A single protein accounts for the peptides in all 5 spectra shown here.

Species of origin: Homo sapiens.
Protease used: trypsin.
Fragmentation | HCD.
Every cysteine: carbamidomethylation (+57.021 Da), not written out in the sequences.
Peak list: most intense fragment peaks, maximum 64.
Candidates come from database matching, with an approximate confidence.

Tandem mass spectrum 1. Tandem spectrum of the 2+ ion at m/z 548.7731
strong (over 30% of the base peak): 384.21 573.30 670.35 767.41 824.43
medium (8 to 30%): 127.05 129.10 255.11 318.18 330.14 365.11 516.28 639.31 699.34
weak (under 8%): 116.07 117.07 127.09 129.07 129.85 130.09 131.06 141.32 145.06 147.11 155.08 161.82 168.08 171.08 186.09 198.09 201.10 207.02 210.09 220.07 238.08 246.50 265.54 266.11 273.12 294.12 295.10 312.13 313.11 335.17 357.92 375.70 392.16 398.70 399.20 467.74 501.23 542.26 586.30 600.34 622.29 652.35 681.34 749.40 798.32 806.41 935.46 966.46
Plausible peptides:
#1 GSQGPPGPTGNK [99%]
Peak identities:
mz,ion
147.11,y1 +K
318.18,y3 +GN
516.28,y5 +PT
573.30,y6 +G
670.35,y7 +P
767.41,y8 +P
384.21,y8²⁺
824.43,y9 +G
145.06,b2 +GS
273.12,b3 +Q
330.14,b4 +G
129.10,y1-H2O
130.09,y1-NH3
652.35,y7-H2O
375.70,y8-NH3²⁺
806.41,y9-H2O
935.46,y10-NH3
467.74,y10-H2O²⁺
127.05,b2-H2O
255.11,b3-H2O
312.13,b4-H2O
313.11,b4-NH3
117.07,a2
127.09,internal GP-CO
155.08,internal GP
186.09,internal QG

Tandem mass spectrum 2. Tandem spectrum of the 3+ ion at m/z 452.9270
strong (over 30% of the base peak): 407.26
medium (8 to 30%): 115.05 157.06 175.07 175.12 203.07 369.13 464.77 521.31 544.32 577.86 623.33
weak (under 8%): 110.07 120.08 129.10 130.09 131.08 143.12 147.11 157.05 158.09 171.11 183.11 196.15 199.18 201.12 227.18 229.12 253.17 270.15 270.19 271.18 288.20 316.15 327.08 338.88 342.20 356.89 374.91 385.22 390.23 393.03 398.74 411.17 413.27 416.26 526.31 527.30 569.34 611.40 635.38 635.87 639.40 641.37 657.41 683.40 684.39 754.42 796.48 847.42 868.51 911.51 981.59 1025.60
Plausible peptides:
#1 SDILDLRQQLR [99%]
Peak identities:
mz,ion
175.12,y1 +R
288.20,y2 +L
416.26,y3 +Q
544.32,y4 +Q
407.26,y6²⁺ +LR
464.77,y7²⁺ +D
521.31,y8²⁺ +L
577.86,y9²⁺ +I
635.38,y10²⁺ +D
203.07,b2 +SD
316.15,b3 +I
158.09,y1-NH3
270.19,y2-H2O
271.18,y2-NH3
526.31,y4-H2O
683.40,y5-NH3
342.20,y5-NH3²⁺
796.48,y6-NH3
398.74,y6-NH3²⁺
911.51,y7-NH3
569.34,y9-NH3²⁺
175.07,a2
199.18,internal IL-CO
201.12,internal DI-CO
227.18,internal IL
229.12,internal DI
635.87,y10²⁺ 13C

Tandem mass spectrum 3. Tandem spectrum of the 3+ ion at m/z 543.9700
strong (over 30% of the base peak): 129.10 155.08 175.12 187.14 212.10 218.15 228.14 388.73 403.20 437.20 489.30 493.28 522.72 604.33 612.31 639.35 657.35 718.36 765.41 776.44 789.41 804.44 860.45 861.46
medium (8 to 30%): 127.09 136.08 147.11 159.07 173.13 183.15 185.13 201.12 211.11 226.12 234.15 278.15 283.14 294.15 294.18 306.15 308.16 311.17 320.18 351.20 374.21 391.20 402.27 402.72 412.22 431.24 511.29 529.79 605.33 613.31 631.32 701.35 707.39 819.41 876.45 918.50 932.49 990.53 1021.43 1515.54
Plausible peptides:
#1 VQSLQTLAANN[+0.9840]SALAK [90%]
Peak identities:
mz,ion
147.11,y1 +K
218.15,y2 +A
402.27,y4 +AL
489.30,y5 +S
604.33,y6 +N[+0.9840]
789.41,y8 +AN
860.45,y9 +A
228.14,b2 +VQ
657.35,b6
129.10,y1-H2O
201.12,y2-NH3
701.35,y7-NH3
211.11,b2-NH3
639.35,b6-H2O

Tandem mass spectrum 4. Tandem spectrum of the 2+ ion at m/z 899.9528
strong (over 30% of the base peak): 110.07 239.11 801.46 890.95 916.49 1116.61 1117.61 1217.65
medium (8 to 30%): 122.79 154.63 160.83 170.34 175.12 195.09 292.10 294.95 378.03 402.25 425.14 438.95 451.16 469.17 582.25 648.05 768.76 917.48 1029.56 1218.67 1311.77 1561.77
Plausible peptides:
#1 HTDDLTSLN[+0.9840]NTLANIR [98%]
Peak identities:
mz,ion
175.12,y1 +R
402.25,y3 +NI
801.46,y7
916.49,y8 +N[+0.9840]
1029.56,y9 +L
1116.61,y10 +S
1217.65,y11 +T
239.11,b2 +HT
469.17,b4 +DD
582.25,b5 +L
451.16,b4-H2O
890.95,parent-H2O²⁺
110.07,Imm-H
1117.61,y10 13C

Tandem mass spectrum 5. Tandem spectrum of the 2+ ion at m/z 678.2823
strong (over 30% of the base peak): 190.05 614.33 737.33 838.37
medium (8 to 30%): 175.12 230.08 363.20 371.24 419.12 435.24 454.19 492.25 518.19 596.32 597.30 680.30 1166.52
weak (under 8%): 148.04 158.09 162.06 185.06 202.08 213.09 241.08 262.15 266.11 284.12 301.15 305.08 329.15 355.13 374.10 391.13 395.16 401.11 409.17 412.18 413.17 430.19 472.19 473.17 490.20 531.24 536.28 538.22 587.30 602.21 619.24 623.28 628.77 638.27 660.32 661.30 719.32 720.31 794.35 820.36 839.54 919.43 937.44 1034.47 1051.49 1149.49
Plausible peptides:
#1 [+42.0106]-M[+15.9949]DNVTGGMETSR [99%]
Peak identities:
mz,ion
175.12,y1 +R
262.15,y2 +S
363.20,y3 +T
492.25,y4 +E
623.28,y5 +M
680.30,y6 +G
737.33,y7 +G
838.37,y8 +T
937.44,y9 +V
1051.49,y10 +N
1166.52,y11 +D
190.05,b1 +[+42.0106]-M[+15.9949]
305.08,b2 +D
419.12,b3 +N
518.19,b4 +V
619.24,b5 +T
158.09,y1-NH3
719.32,y7-H2O
820.36,y8-H2O
919.43,y9-H2O
1034.47,y10-NH3
1149.49,y11-NH3
241.08,b2-CH4SO
355.13,b3-CH4SO
401.11,b3-H2O
454.19,b4-CH4SO
602.21,b5-NH3
162.06,a1
391.13,a3
490.20,a4
202.08,internal DN-CO
230.08,internal DN
329.15,internal DNV
430.19,internal DNVT

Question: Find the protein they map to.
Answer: Collectin-12 (COLEC12, Q5KU26).

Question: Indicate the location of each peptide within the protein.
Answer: MDNVTGGMETSR (65-76), SDILDLRQQLR (113-123), VQSLQTLAANNSALAK (262-277), HTDDLTSLNNTLANIR (378-393), GSQGPPGPTGNK (455-466).

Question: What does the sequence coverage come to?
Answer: covered=67; length=742 residues; coverage=9%